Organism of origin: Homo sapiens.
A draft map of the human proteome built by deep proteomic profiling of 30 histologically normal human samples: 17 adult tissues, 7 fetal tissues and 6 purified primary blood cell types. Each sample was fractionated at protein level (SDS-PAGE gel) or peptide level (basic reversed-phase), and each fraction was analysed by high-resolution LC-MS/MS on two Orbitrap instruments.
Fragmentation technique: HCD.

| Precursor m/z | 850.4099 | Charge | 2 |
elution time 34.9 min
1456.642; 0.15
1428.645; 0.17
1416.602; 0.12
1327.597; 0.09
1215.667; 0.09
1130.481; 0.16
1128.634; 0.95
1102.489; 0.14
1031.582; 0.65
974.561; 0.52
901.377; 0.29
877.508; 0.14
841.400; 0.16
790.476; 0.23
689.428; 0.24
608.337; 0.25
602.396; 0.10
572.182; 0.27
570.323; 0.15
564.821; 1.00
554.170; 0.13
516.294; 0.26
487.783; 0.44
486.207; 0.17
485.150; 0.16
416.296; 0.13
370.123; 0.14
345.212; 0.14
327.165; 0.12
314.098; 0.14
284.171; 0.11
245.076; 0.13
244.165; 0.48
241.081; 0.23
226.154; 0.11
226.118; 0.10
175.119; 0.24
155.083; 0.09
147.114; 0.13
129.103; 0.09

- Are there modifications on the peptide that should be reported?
  Affirmative: cyclisation to pyroglutamate on the N-terminus.

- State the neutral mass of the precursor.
  1698.805 Da. Working: subtract the proton mass 1.00728 from the m/z, then multiply by 2.

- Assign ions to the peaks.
  175.119 → y1
416.296 → y3
602.396 → y5
689.428 → y6
790.476 → y7
877.508 → y8
974.561 → y9
487.783 → y9++
1031.582 → y10
516.294 → y10++
1128.634 → y11
564.821 → y11++
1215.667 → y12
608.337 → y12++
241.081 → b2
370.123 → b3
485.150 → b4
572.182 → b5
554.170 → b5-H2O
841.400 → p-H2O++
155.083 → int PG
245.076 → int ED

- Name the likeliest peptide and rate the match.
  - [Gln->pyro-Glu]-QEEDSPGPSTSSVLKR | 0.99